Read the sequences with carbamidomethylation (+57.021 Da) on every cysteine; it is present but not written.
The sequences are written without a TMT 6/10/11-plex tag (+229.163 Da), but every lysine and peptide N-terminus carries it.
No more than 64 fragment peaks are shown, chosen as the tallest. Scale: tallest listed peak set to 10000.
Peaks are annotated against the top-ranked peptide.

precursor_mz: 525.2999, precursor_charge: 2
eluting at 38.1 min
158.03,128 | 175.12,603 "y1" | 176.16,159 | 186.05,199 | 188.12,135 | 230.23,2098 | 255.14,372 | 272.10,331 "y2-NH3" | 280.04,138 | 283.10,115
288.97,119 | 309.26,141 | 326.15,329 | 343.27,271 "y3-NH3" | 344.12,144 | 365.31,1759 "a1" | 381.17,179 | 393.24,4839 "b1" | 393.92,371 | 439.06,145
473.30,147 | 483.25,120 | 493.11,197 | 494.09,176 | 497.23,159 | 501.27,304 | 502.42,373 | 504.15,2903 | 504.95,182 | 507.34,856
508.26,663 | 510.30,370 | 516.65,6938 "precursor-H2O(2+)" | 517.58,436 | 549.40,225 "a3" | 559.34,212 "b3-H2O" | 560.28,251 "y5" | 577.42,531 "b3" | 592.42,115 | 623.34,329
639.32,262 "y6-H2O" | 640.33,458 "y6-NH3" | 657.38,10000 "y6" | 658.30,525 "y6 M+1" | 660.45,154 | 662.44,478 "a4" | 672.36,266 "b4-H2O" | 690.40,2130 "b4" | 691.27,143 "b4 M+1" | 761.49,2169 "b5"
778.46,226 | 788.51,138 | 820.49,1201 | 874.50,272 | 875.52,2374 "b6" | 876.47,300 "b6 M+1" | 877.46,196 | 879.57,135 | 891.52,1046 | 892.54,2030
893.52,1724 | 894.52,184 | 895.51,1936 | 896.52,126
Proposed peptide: YPSLANR (confidence 0.99)
PTMs: only the fixed ones
Formula: C44[13C]4H77N12[15N]O13
Calculated monoisotopic mass: 1048.5868 Da
Bond coverage: 6 of 6
Protein: Dynamin-1-like protein (DNM1L, O00429)
Protein positions: 273-279
Species: Homo sapiens
Measured neutral mass: 1048.585 Da
Order taken from the database: none

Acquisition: The sample is from Homo sapiens. Conditions of this sample: fraction: 2. Enzyme used for proteolysis: trypsin. The spectra come from Orbitrap Fusion Lumos, and fragmentation was by CID. MS2 resolution: low (0.5 m/z tolerance).